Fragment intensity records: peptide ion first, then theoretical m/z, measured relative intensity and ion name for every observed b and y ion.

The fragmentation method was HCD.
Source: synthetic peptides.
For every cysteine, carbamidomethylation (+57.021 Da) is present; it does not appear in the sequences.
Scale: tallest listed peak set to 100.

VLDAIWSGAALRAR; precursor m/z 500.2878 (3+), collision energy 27
213.160 [8] "b2"
328.187 [5] "b3"
399.224 [4] "b4"
401.238 [5] "y8^2"
494.278 [23] "y9^2"
550.820 [12] "y10^2"
586.338 [18] "y11^2"
643.852 [100] "y12^2"
700.394 [20] "y13^2"

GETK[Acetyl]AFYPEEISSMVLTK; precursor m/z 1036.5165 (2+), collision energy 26
187.071 [2] "b2"
248.160 [2] "y2"
361.245 [4] "y3"
458.225 [4] "b4"
460.313 [1] "y4"
617.323 [2] "y11^2"
676.330 [16] "b6"
765.417 [6] "y7"
839.393 [15] "b7"
878.502 [1] "y8"
892.961 [1] "y15^2"
1007.544 [1] "y9"
1233.640 [100] "y11"
1396.703 [43] "y12"
1543.771 [25] "y13"
1614.808 [16] "y14"

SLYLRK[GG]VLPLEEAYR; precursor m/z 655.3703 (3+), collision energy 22
175.119 [2] "y1"
201.123 [12] "b2"
364.187 [8] "b3"
439.224 [54] "y7^2"
477.271 [2] "b4"
487.793 [28] "b7^2"
495.766 [10] "y8^2"
538.262 [4] "y4"
544.335 [72] "b8^2"
592.861 [7] "b9^2"
649.403 [6] "b10^2"
667.305 [10] "y5"
713.924 [4] "b11^2"
780.389 [6] "y6"
800.962 [5] "y12^2"
877.441 [100] "y7"
882.494 [20] "y13^2"
895.496 [3] "b14^2"
974.578 [9] "b7"
990.525 [13] "y8"
1087.662 [25] "b8"

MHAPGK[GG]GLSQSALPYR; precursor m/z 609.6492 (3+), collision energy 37
175.119 [31] "y1"
269.107 [100] "b2"
338.182 [6] "y2"
340.144 [57] "b3"
435.235 [66] "y3"
548.319 [26] "y4"
619.356 [29] "y5"
706.388 [70] "y6"
736.356 [6] "b6"
744.402 [8] "y13^2"
834.447 [31] "y7"
921.479 [43] "y8"
1034.563 [6] "y9"
1091.584 [27] "y10"
1390.744 [6] "y12"

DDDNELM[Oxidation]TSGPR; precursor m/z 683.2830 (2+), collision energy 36
175.119 [9] "y1"
231.061 [51] "b2"
272.172 [20] "y2"
329.193 [47] "y3"
346.088 [28] "b3"
416.225 [51] "y4"
460.131 [14] "b4"
517.273 [100] "y5"
589.174 [29] "b5"
664.308 [80] "y6"
777.392 [69] "y7"
906.435 [21] "y8"
1020.478 [8] "y9"
1135.505 [4] "y10"

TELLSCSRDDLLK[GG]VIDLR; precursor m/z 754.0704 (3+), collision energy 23
175.119 [5] "y1"
231.098 [43] "b2"
288.203 [50] "y2"
344.182 [41] "b3"
403.230 [14] "y3"
429.264 [16] "y6^2"
457.266 [13] "b4"
485.806 [11] "y7^2"
516.314 [21] "y4"
542.348 [7] "y8^2"
544.298 [2] "b5"
589.261 [5] "b10^2"
599.861 [4] "y9^2"
615.382 [31] "y5"
645.803 [12] "b11^2"
657.375 [3] "y10^2"
702.345 [8] "b12^2"
704.328 [2] "b6"
778.941 [8] "y12^2"
823.414 [31] "b13^2"
857.520 [21] "y6"
858.957 [19] "y13^2"
872.949 [18] "b14^2"
902.473 [100] "y14^2"
929.491 [13] "b15^2"
959.015 [75] "y15^2"
970.604 [6] "y7"
987.004 [55] "b16^2"
1015.557 [89] "y16^2"
1043.546 [4] "b17^2"
1062.488 [3] "b9"
1177.515 [7] "b10"
1290.599 [12] "b11"
1403.683 [13] "b12"

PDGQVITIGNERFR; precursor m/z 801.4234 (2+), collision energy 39
175.119 [42] "y1"
213.087 [45] "b2"
270.108 [42] "b3"
322.187 [19] "y2"
398.167 [100] "b4"
446.243 [7] "y7^2"
478.288 [15] "y3"
496.767 [7] "y8^2"
497.235 [32] "b5"
553.309 [11] "y9^2"
602.844 [7] "y10^2"
607.331 [3] "y4"
610.320 [8] "b6"
695.383 [90] "y12^2"
721.374 [3] "y5"
752.897 [8] "y13^2"
778.395 [20] "y6"
891.480 [11] "y7"
992.527 [29] "y8"
1105.611 [18] "y9"
1204.680 [9] "y10"

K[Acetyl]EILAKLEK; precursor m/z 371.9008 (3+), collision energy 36
147.113 [57] "y1"
276.155 [40] "y2"
294.689 [2] "y5^2"
300.155 [100] "b2"
351.231 [9] "y6^2"
389.239 [58] "y3"
413.239 [64] "b3"
517.334 [24] "y4"
588.372 [44] "y5"
701.456 [32] "y6"

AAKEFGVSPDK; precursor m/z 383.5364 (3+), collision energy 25
143.081 [8] "b2"
147.113 [11] "y1"
180.100 [10] "y3^2"
223.616 [22] "y4^2"
262.140 [14] "y2"
273.150 [1] "y5^2"
302.658 [1] "b6^2"
359.193 [57] "y3"
395.708 [2] "b8^2"
400.219 [4] "b4"
446.225 [100] "y4"
503.764 [18] "y9^2"
539.282 [18] "y10^2"
545.293 [11] "y5"
547.287 [5] "b5"
602.314 [16] "y6"
604.309 [56] "b6"
703.377 [12] "b7"
749.383 [8] "y7"
878.425 [11] "y8"